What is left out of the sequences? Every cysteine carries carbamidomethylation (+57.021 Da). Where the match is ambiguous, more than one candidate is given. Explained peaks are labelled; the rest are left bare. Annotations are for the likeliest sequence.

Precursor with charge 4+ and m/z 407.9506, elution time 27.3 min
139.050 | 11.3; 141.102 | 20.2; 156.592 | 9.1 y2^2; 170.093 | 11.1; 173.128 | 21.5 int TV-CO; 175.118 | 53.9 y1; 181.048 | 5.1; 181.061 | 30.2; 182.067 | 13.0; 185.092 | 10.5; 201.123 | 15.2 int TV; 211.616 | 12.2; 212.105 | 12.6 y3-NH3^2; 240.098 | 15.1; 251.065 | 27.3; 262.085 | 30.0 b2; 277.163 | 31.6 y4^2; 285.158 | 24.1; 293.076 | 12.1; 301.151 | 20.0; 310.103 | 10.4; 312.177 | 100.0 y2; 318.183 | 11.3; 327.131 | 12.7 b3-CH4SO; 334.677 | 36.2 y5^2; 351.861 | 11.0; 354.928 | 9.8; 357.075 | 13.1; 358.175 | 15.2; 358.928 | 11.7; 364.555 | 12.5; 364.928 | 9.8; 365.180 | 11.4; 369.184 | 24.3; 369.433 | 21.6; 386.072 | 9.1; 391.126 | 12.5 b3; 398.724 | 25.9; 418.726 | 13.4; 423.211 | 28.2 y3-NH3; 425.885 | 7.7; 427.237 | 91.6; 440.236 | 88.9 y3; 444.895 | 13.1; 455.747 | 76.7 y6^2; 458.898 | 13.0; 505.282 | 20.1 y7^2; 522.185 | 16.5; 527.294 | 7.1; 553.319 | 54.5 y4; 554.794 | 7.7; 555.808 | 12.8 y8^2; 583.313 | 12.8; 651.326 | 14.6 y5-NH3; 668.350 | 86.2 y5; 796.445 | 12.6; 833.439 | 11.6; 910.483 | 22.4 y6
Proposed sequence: NM[+15.9949]EQTVK[+114.0429]DLQHR, probability 0.99
Modified residues: oxidation on M2 and a diglycine remnant of ubiquitin on K7
Calculated mass: 1627.7737 Da
Precursor error: -0.2 ppm
Intensity explained: 55%
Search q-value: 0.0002
Observed mass: 1627.773 Da

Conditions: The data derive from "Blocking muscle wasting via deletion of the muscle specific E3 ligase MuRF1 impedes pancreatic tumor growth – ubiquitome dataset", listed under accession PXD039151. Sample: Mus musculus. Experimental condition: material: tibialis anterior muscle (pooled); extract: diGly (K-ε-GG) ubiquitin remnant peptide enrichment. The proteins were cleaved with trypsin. These are HCD spectra acquired on Orbitrap Fusion Lumos.